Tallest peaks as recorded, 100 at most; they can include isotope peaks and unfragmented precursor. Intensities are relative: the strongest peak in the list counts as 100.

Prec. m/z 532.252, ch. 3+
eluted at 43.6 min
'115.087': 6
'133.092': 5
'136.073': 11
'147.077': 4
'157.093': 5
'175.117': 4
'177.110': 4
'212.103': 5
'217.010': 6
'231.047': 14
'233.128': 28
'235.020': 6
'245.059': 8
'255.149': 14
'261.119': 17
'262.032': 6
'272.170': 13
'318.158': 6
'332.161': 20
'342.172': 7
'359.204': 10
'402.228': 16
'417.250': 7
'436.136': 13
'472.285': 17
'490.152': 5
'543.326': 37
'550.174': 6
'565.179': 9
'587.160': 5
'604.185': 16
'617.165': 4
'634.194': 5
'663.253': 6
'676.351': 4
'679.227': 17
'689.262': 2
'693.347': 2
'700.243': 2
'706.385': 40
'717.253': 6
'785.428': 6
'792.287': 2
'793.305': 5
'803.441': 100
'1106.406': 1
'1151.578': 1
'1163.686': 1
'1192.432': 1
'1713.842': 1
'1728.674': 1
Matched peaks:
* 175.117 = y1
* 272.170 = y2
* 359.204 = y3
* 472.285 = y4
* 543.326 = y5
* 706.385 = y6
* 803.441 = y7
* 402.228 = y7^2
* 565.179 = b3
* 679.227 = b4
* 792.287 = b5
* 255.149 = y2-NH3
* 342.172 = y3-NH3
* 785.428 = y7-H2O
* 1106.406 = b8-NH3
* 332.161 = PYA internal
* 136.073 = Y immonium
Suggested sequence: C(gsh)GVNIPYAISPR (high)
PTMs: glutathionylation on C1; Molecular formula: C67H107N19O22S2; Calculated monoisotopic mass: 1593.7279 Da; Backbone bonds with an ion: 9 of 11; Order not fixed by the main ion series: C1-V3

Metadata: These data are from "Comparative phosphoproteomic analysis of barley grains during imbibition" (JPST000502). Recorded for this sample: organism: Hordeum vulgare; strain: Golden Promise; material: embryo; extract: phosphopeptide enrichment (HAMMOC, titania). Cleavage enzyme: trypsin. Mass spectrometer used: TripleTOF 5600.